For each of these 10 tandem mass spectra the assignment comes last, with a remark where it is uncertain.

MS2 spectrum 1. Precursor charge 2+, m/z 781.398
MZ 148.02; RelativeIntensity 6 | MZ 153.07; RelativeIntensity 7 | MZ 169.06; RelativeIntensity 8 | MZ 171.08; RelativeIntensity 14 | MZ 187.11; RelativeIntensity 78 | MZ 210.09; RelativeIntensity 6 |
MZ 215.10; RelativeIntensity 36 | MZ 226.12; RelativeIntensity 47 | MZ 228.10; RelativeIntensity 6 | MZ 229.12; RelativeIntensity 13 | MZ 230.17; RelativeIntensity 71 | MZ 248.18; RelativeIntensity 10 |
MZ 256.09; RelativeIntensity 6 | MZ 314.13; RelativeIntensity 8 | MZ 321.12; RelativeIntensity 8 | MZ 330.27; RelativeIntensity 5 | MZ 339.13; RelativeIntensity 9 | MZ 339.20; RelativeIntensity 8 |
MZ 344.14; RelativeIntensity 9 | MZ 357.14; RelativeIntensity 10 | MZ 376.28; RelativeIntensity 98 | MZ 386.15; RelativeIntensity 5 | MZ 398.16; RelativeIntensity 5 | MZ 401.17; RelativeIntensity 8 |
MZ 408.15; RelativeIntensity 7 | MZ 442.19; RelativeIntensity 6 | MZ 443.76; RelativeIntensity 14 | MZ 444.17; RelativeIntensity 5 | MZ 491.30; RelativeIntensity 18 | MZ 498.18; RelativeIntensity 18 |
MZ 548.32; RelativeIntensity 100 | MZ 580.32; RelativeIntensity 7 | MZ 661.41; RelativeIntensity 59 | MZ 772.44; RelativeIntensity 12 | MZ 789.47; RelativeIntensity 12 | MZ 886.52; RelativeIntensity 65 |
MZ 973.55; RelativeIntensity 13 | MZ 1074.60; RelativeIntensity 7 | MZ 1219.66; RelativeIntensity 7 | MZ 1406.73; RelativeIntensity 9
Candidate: DVEGSTSPQIGDK[TMT6plex]
Est. probability: 99%
Other contenders: none
Chemical formula: C62[13C]4H109N16[15N]O26 | Calculated mass: 1560.7834 Da | Residues the ladder does not order: D1-V2
Matched peaks: 187.11 -> a(2), 215.10 -> b(2), 226.12 -> int PQ, 229.12 -> int VE, 230.17 -> tag ion, 339.20 -> int PQI, 344.14 -> b(3), 376.28 -> y(1), 401.17 -> b(4), 443.76 -> y(6)(2+), 491.30 -> y(2), 548.32 -> y(3), 661.41 -> y(4), 772.44 -> y(5)-17, 789.47 -> y(5), 886.52 -> y(6), 973.55 -> y(7), 1074.60 -> y(8)

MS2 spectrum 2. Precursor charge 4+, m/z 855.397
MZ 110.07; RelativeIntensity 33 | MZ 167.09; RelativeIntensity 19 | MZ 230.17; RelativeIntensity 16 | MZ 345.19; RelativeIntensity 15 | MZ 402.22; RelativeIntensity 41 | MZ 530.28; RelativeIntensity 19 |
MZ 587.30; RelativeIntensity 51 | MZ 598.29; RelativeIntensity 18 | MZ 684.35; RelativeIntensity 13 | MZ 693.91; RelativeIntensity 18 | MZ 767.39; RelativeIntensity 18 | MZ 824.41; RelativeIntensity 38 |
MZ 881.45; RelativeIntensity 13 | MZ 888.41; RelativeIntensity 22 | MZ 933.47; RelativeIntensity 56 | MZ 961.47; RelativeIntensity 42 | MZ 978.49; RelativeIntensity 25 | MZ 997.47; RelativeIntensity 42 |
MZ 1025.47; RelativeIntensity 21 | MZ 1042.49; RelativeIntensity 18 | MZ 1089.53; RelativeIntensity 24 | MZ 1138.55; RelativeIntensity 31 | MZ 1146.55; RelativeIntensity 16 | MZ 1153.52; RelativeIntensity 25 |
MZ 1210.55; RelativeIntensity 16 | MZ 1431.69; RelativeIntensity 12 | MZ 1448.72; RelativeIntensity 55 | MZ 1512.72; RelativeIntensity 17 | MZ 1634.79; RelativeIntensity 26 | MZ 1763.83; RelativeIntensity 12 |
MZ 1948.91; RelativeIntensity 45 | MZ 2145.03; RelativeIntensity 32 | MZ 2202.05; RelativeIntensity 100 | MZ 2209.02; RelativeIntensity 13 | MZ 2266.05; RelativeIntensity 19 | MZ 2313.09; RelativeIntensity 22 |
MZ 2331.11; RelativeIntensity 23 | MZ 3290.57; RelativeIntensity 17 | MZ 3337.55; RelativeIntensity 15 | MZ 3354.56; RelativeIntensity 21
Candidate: [TMT6plex]-GDQGPM[Oxidation]GHQGPVGQEGEP[Oxidation]GRPGSP[Oxidation]GLP[Oxidation]GM[Oxidation]P[Oxidation]GR
Est. probability: 30%
Other contenders: none of these (confidence 70%)
Matched peaks: 110.07 -> H immonium, 230.17 -> tag ion, 345.19 -> y(3), 402.22 -> b(2), 530.28 -> b(3), 587.30 -> b(4), 598.29 -> y(6)-64, 684.35 -> b(5), 767.39 -> b(6)-64, 824.41 -> b(7)-64, 881.45 -> y(9)-64, 888.41 -> b(7), 961.47 -> b(8)-64, 997.47 -> a(8), 1025.47 -> b(8), 1089.53 -> b(9)-64, 1146.55 -> b(10)-64, 1153.52 -> b(9), 1210.55 -> b(10), 1448.72 -> y(15)-64, 1512.72 -> y(15), 1634.79 -> y(17)-64, 1763.83 -> y(18)-64, 1948.91 -> y(20)-64, 2145.03 -> y(22)-64, 2202.05 -> y(23)-64, 2209.02 -> y(22), 2266.05 -> y(23)

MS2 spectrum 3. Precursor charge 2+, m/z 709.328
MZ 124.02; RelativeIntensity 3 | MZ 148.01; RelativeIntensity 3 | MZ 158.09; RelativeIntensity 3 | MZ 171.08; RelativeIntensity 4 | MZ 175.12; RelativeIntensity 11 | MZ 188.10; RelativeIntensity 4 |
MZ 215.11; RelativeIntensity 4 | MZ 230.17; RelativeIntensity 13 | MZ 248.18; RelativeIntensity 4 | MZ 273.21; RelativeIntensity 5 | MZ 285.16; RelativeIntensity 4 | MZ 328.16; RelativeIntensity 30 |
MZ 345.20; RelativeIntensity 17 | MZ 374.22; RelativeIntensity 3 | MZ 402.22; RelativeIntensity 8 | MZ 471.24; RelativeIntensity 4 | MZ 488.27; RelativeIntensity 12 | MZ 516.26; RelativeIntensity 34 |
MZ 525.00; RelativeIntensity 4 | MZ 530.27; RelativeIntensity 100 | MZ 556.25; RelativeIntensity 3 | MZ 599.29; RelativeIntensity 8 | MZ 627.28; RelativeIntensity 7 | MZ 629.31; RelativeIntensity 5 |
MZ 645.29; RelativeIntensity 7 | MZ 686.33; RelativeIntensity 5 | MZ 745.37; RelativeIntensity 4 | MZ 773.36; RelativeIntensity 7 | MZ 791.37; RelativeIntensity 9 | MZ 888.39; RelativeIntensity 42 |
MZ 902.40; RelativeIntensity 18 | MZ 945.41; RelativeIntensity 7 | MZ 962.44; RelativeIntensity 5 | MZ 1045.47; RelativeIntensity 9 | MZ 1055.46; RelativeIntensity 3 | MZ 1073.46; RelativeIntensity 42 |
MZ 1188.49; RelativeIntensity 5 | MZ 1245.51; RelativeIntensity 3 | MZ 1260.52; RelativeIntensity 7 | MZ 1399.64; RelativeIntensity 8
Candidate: [TMT6plex]-DGNP[Oxidation]GSDGQP[Oxidation]GR
Est. probability: 75%
Other contenders: none of these (confidence 25%)
Matched peaks: 158.09 -> y(1)-17, 171.08 -> int P[Oxidation]G, 175.12 -> y(1), 215.11 -> y(2)-17, 230.17 -> tag ion, 328.16 -> y(3)-17, 345.20 -> b(1), 374.22 -> a(2), 402.22 -> b(2), 488.27 -> a(3), 516.26 -> b(3), 530.27 -> y(5), 627.28 -> y(6)-18, 629.31 -> b(4), 645.29 -> y(6), 686.33 -> b(5), 745.37 -> a(6), 773.36 -> b(6), 888.39 -> b(7), 902.40 -> y(9), 945.41 -> b(8), 1045.47 -> a(9), 1055.46 -> b(9)-18, 1073.46 -> b(9)

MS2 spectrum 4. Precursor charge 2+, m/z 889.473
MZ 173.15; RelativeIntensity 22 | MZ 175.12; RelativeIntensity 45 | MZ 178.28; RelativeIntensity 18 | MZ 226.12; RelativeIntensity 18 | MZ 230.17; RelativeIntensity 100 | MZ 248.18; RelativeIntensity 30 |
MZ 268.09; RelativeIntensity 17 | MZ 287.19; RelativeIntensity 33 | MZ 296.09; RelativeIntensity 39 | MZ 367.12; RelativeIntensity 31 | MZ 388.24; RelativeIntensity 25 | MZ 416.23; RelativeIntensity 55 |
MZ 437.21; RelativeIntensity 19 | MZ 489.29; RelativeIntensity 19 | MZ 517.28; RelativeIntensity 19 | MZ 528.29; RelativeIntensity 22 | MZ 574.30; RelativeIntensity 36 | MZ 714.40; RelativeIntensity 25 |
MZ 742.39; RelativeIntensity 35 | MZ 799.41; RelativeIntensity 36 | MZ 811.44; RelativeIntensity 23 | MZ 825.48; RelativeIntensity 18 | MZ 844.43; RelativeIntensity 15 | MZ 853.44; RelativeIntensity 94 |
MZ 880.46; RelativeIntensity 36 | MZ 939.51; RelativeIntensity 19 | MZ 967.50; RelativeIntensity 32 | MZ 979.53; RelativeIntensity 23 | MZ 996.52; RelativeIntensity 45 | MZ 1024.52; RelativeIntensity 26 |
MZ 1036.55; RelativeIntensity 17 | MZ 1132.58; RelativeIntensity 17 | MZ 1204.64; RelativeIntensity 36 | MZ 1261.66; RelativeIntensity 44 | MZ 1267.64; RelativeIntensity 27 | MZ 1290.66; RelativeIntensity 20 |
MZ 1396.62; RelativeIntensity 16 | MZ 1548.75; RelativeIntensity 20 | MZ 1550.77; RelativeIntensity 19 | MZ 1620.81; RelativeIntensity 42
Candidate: [TMT6plex]-GETGPAGPAGP[Oxidation]IGPAGAR
Est. probability: 70%
Other contenders: none of these (confidence 30%)
Matched peaks: 175.12 -> y(1), 226.12 -> int GPA, 230.17 -> tag ion, 287.19 -> b(1), 388.24 -> a(2), 416.23 -> b(2), 489.29 -> a(3), 517.28 -> b(3), 528.29 -> y(6), 574.30 -> b(4), 714.40 -> a(6), 742.39 -> b(6), 799.41 -> b(7), 811.44 -> y(9), 880.46 -> p-18(2+), 939.51 -> a(9), 967.50 -> b(9), 979.53 -> y(11), 1024.52 -> b(10), 1036.55 -> y(12), 1204.64 -> y(14), 1261.66 -> y(15)

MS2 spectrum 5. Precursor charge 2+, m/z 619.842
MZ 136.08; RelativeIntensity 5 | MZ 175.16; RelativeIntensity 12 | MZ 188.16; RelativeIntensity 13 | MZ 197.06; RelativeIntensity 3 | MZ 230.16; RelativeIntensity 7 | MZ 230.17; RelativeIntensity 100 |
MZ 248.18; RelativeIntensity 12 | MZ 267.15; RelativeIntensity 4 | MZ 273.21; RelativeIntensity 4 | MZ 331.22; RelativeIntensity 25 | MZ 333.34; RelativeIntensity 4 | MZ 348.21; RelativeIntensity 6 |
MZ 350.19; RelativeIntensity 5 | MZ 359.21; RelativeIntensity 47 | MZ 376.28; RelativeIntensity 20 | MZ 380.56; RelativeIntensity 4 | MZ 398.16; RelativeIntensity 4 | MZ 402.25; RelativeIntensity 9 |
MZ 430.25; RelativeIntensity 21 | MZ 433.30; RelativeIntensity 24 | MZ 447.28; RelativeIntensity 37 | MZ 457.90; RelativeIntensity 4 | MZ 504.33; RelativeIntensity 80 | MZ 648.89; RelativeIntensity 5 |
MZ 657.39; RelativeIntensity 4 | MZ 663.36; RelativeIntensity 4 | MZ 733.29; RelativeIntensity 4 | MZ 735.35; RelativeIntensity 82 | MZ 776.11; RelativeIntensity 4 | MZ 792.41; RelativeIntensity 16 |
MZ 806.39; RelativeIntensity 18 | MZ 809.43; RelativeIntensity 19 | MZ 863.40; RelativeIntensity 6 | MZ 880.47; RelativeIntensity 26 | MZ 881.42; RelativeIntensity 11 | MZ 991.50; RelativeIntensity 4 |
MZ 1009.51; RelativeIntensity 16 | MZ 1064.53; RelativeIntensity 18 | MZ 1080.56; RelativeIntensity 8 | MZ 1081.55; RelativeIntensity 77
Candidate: [TMT6plex]-EAW[Trp->Kynurenin]DAGK[TMT6plex]
Est. probability: 90%
Other contenders: none
Chemical formula: C49[13C]8H89N11[15N]2O17 | Calculated mass: 1237.6708 Da | Residues the ladder does not order: W3-D4
Matched peaks: 230.17 -> tag ion, 331.22 -> a(1), 359.21 -> b(1), 376.28 -> y(1), 402.25 -> a(2), 430.25 -> b(2), 433.30 -> y(2), 504.33 -> y(3), 735.35 -> b(4), 792.41 -> y(5)-17, 806.39 -> b(5), 809.43 -> y(5), 863.40 -> b(6), 880.47 -> y(6)

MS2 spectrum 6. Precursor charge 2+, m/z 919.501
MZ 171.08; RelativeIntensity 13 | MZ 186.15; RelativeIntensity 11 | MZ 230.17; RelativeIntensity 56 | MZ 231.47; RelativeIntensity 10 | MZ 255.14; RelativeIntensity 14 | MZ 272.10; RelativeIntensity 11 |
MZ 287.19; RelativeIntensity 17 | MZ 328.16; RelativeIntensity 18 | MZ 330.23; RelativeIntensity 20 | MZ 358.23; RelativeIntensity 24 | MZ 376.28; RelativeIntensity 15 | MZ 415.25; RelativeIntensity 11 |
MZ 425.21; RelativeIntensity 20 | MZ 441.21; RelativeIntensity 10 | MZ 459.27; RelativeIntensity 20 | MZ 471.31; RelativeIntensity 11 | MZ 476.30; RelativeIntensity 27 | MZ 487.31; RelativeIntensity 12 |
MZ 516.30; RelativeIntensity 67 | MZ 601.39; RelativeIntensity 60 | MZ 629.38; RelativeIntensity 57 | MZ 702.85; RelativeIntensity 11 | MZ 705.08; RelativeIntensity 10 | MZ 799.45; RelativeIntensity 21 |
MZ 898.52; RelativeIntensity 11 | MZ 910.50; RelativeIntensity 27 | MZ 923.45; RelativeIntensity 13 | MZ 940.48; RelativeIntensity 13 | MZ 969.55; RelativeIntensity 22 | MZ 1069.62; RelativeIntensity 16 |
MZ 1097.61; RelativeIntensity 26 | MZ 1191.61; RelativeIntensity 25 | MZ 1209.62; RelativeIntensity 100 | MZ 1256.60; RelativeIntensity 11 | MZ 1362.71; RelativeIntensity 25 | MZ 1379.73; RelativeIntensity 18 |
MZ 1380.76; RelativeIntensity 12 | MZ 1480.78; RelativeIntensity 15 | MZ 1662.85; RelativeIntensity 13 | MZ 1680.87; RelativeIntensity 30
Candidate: [TMT6plex]-GATGLP[Oxidation]GVAGAP[Oxidation]GLP[Oxidation]GP[Oxidation]R
Est. probability: 75%
Other contenders: none of these (confidence 25%)
Matched peaks: 171.08 -> int P[Oxidation]G, 230.17 -> tag ion, 287.19 -> b(1), 328.16 -> y(3)-17, 330.23 -> a(2), 358.23 -> b(2), 441.21 -> y(4)-17, 459.27 -> b(3), 516.30 -> b(4), 601.39 -> a(5), 629.38 -> b(5), 799.45 -> b(7), 898.52 -> b(8), 910.50 -> p-18(2+), 923.45 -> y(10)-17, 940.48 -> y(10), 969.55 -> b(9), 1069.62 -> a(11), 1097.61 -> b(11), 1209.62 -> y(13), 1362.71 -> y(15)-17, 1379.73 -> y(15), 1380.76 -> b(14), 1480.78 -> y(16)

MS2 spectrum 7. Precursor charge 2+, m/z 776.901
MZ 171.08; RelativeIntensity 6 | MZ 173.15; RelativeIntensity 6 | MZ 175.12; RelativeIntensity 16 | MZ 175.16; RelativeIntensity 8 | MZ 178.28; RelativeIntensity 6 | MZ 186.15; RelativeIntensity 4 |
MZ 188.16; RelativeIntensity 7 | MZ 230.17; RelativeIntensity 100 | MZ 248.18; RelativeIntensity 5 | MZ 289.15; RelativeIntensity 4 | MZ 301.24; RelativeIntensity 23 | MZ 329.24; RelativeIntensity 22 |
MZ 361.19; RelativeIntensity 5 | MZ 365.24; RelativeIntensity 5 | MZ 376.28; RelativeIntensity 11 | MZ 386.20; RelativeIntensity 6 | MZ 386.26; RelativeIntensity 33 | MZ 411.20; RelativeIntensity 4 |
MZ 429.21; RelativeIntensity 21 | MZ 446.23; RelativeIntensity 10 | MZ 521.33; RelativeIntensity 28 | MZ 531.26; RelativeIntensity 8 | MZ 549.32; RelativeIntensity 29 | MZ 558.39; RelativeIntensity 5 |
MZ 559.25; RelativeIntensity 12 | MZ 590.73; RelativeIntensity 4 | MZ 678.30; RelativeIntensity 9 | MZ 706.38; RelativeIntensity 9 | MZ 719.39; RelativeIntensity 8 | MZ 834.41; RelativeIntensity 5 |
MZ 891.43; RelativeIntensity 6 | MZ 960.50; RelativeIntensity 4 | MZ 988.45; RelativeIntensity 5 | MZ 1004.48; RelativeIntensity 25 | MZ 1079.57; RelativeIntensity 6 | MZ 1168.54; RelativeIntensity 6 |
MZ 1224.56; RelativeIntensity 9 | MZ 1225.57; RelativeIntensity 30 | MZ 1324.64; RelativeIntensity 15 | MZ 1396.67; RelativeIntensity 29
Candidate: [TMT6plex]-VGYP[Oxidation]GPSGFP[Oxidation]GTR
Est. probability: 75%
Other contenders: none of these (confidence 25%)
Matched peaks: 171.08 -> int P[Oxidation]G, 175.12 -> y(1), 230.17 -> tag ion, 301.24 -> a(1), 329.24 -> b(1), 386.26 -> b(2), 429.21 -> y(4)-17, 446.23 -> y(4), 521.33 -> a(3), 549.32 -> b(3), 559.25 -> int P[Oxidation]GPSGF, 719.39 -> b(5), 834.41 -> y(8), 891.43 -> y(9), 960.50 -> b(8), 1004.48 -> y(10), 1224.56 -> y(12)

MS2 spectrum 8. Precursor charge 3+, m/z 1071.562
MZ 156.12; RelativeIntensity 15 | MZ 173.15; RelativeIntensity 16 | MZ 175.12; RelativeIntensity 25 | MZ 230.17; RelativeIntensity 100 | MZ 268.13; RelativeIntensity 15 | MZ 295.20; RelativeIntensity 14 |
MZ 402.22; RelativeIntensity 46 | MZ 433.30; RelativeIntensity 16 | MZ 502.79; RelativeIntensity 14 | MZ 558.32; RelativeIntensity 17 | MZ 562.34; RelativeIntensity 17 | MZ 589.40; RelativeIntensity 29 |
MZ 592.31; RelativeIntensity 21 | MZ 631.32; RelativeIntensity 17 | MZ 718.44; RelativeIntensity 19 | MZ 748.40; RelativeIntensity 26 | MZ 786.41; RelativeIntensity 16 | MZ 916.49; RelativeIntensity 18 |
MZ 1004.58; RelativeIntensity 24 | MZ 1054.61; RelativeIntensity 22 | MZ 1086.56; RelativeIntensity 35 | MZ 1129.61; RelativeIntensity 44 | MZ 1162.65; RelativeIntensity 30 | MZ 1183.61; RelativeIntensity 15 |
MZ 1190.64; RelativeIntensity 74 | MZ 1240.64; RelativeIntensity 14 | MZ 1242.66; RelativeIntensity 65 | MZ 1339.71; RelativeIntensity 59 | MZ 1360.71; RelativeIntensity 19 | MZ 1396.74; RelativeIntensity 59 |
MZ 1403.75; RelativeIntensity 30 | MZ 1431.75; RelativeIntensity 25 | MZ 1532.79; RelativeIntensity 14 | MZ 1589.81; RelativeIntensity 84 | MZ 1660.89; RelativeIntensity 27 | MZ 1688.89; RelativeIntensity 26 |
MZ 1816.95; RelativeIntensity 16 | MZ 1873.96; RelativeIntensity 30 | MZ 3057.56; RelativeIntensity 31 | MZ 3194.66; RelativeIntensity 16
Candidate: none found

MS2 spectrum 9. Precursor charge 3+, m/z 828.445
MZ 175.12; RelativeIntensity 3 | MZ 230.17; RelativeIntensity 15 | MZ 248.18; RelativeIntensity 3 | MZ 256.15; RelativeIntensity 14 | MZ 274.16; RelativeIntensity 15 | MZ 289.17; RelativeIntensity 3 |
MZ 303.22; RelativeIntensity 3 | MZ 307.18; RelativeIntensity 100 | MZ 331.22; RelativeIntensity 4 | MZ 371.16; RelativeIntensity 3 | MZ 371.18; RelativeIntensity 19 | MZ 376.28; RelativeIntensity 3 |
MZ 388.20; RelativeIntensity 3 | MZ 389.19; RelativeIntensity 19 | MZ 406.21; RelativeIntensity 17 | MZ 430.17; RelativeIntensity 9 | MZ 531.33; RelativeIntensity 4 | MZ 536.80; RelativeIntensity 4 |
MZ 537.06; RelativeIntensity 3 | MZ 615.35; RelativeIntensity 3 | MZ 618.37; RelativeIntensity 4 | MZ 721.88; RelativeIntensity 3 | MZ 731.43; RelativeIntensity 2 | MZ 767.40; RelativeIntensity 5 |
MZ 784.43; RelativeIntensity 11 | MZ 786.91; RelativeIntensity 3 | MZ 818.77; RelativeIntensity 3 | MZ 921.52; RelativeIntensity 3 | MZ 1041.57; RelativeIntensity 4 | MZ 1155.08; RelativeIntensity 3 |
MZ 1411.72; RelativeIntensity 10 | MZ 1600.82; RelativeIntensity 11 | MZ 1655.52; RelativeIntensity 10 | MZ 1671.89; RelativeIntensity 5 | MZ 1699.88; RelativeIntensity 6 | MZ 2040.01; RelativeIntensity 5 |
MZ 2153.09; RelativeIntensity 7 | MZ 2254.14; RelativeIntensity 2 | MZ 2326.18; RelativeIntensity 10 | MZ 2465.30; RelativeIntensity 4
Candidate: [TMT6plex]-TLSSPSNRPSGEASVPPTSAVGR
Est. probability: 90%
Other contenders: none
Chemical formula: C101[13C]4H176N31[15N]O37 | Calculated mass: 2482.2979 Da | Residues the ladder does not order: P5-R8, P9-E12, A13-S14, P16-A20, V21-G22
Matched peaks: 175.12 -> y(1), 230.17 -> tag ion, 303.22 -> a(1), 331.22 -> b(1), 371.16 -> int PSGE, 531.33 -> b(3), 536.80 -> b(8)(2+), 618.37 -> b(4), 721.88 -> b(12)(2+), 767.40 -> y(8)-17, 784.43 -> y(8), 1041.57 -> y(11), 1411.72 -> y(15), 1600.82 -> b(14), 1671.89 -> a(15), 1699.88 -> b(15), 2040.01 -> y(21), 2153.09 -> b(20)

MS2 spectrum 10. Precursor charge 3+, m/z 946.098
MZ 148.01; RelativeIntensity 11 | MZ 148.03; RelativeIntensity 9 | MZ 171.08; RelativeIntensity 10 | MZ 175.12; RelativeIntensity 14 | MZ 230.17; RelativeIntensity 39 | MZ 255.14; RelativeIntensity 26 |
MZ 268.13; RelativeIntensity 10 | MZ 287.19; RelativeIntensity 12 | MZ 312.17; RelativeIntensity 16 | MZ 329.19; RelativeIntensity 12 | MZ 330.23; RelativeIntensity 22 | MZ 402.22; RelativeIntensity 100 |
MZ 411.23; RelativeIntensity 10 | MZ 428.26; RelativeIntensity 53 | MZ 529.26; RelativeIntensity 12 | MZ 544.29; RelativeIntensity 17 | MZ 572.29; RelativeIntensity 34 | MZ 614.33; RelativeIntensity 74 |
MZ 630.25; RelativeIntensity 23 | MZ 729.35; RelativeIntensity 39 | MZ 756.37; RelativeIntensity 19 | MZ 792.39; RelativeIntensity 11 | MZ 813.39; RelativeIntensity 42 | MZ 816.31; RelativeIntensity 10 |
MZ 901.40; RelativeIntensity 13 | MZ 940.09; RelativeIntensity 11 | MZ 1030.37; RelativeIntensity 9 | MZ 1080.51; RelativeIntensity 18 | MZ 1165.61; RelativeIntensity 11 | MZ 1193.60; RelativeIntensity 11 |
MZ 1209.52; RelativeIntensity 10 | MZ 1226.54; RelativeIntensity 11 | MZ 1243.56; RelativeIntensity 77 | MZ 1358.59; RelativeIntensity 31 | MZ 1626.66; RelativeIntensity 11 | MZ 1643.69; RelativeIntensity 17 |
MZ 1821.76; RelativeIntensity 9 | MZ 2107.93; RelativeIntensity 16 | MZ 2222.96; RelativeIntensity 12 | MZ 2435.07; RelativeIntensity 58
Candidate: [TMT6plex]-GDP[Oxidation]GPSGPP[Oxidation]GIP[Oxidation]GDDGERGDDGEVGPR
Est. probability: 70%
Other contenders: none of these (confidence 30%)
Matched peaks: 171.08 -> int P[Oxidation]G, 175.12 -> y(1), 230.17 -> tag ion, 255.14 -> y(2)-17, 268.13 -> int P[Oxidation]GP, 287.19 -> b(1), 312.17 -> y(3)-17, 329.19 -> y(3), 402.22 -> b(2), 411.23 -> y(4)-17, 428.26 -> y(4), 529.26 -> y(10)(2+), 544.29 -> a(4), 572.29 -> b(4), 614.33 -> y(6), 729.35 -> y(7), 756.37 -> b(6), 813.39 -> b(7), 901.40 -> y(9), 940.09 -> p-18(3+), 1080.51 -> b(10), 1165.61 -> a(11), 1193.60 -> b(11), 1209.52 -> y(25)-17(2+), 1226.54 -> y(12)-17, 1243.56 -> y(12), 1358.59 -> y(13), 1626.66 -> y(16)-17, 1643.69 -> y(16), 2107.93 -> b(20), 2222.96 -> b(21), 2435.07 -> y(25)

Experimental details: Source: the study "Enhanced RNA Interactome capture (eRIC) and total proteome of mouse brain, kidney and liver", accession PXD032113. The biological material was derived from Mus musculus. Ex vivo enhanced RNA interactome capture (eRIC) was used to define the RNA-bound proteomes of mouse brain, kidney and liver, comparing UV-crosslinked organ cryosections with non-crosslinked controls and with the total proteome input. The protease here was trypsin. MS instrument: Orbitrap Fusion Lumos.